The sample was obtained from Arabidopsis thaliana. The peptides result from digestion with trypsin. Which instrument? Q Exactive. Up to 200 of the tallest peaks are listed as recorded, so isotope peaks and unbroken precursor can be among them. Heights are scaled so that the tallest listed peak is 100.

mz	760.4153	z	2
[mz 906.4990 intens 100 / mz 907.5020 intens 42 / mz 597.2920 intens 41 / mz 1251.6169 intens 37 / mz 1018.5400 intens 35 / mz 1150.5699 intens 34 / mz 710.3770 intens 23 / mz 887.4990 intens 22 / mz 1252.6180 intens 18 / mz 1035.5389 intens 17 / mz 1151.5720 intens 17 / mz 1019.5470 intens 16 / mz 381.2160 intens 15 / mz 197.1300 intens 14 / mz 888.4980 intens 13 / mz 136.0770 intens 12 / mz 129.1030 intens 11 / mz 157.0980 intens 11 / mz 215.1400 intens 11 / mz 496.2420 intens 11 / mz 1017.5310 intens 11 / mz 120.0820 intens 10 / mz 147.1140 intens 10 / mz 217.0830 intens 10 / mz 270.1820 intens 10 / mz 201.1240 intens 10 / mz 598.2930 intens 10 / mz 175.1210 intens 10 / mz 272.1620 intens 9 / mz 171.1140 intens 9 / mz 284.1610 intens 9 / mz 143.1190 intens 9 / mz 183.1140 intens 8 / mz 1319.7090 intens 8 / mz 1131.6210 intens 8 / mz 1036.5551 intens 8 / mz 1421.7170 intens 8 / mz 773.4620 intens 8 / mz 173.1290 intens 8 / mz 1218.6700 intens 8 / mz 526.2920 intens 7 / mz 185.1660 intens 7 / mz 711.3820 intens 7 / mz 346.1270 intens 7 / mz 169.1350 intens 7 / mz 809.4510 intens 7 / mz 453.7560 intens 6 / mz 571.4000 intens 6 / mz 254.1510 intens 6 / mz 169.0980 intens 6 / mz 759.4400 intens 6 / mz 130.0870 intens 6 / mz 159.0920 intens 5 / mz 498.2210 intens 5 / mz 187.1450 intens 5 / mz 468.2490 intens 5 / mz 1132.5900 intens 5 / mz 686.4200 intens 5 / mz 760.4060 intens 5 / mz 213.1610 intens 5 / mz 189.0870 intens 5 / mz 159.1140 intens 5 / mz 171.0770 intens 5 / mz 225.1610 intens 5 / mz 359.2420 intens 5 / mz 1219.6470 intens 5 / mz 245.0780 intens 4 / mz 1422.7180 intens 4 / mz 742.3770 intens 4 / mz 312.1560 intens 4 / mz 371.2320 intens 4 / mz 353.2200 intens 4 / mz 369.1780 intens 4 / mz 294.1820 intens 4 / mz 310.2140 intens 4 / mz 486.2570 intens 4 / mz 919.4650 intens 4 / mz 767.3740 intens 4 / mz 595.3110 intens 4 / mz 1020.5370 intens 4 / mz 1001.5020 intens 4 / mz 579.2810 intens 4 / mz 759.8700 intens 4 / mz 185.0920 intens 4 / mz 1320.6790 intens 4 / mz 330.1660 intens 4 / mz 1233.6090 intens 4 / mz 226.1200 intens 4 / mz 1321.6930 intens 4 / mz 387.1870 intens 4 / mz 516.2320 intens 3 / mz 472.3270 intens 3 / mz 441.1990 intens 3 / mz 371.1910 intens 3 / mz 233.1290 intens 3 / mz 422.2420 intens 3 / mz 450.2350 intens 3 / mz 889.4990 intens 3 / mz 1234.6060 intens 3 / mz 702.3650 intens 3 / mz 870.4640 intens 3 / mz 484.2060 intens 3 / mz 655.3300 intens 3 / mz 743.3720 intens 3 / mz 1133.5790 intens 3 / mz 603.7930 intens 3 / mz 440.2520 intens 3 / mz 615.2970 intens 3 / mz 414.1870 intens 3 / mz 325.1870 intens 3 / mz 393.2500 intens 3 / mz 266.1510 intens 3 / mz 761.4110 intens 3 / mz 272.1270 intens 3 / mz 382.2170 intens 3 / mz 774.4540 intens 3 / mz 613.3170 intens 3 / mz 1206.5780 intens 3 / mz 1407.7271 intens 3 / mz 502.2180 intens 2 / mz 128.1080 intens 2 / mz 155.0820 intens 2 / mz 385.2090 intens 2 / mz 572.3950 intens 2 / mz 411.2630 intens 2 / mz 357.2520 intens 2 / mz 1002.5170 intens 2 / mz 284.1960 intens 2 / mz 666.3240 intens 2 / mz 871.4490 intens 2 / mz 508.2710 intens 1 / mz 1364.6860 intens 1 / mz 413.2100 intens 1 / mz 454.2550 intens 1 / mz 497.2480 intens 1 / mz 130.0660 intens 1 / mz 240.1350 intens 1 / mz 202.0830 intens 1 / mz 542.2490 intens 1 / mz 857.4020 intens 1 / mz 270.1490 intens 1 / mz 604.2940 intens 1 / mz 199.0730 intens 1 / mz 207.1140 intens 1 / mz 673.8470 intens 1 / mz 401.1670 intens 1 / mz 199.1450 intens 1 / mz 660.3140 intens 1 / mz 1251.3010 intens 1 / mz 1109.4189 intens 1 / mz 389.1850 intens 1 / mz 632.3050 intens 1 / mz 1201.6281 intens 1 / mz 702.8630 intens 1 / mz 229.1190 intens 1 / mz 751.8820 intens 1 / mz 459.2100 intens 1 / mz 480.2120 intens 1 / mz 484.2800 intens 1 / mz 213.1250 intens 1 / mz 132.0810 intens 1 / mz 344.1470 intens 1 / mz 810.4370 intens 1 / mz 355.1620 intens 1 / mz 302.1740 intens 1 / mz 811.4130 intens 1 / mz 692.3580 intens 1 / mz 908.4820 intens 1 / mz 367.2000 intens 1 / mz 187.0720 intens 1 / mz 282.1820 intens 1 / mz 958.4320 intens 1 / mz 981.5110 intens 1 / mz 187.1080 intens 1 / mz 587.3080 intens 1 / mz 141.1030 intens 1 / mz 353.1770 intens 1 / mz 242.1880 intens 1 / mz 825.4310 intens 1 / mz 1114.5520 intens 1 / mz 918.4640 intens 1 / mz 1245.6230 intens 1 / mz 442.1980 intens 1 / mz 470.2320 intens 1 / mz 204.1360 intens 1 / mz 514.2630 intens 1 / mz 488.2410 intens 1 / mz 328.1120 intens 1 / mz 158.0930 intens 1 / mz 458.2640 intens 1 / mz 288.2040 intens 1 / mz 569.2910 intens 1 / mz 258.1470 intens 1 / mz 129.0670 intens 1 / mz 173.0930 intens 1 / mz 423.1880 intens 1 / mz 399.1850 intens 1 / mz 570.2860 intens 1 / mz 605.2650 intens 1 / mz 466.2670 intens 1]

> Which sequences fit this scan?
VTTSLMNSDVIAIR
Certainty: 0.99
Alternative assignments: nothing close

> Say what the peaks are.
175.1210 is y1 | 288.2040 is y2 | 359.2420 is y3 | 472.3270 is y4 | 571.4000 is y5 | 686.4200 is y6 | 773.4620 is y7 | 887.4990 is y8 | 1018.5400 is y9 | 1131.6210 is y10 | 1218.6700 is y11 | 1319.7090 is y12 | 201.1240 is b2 | 302.1740 is b3 | 158.0930 is y1-NH3 | 870.4640 is y8-NH3 | 1001.5020 is y9-NH3 | 1201.6281 is y11-NH3 | 702.3650 is y13-NH3++ | 183.1140 is b2-H2O | 284.1610 is b3-H2O | 371.1910 is b4-H2O | 484.2800 is b5-H2O | 173.1290 is a2 | 702.8630 is y13-NH3++ isotope | 888.4980 is y8 isotope | 889.4990 is y8 2nd isotope | 1019.5470 is y9 isotope

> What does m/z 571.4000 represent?
mz=571.4000; ion=y5; description=the last 5 residues (VIAIR), charge 1+

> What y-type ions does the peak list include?
y1, y2, y3, y4, y5, y6, y7, y8, y9, y10, y11 and y12.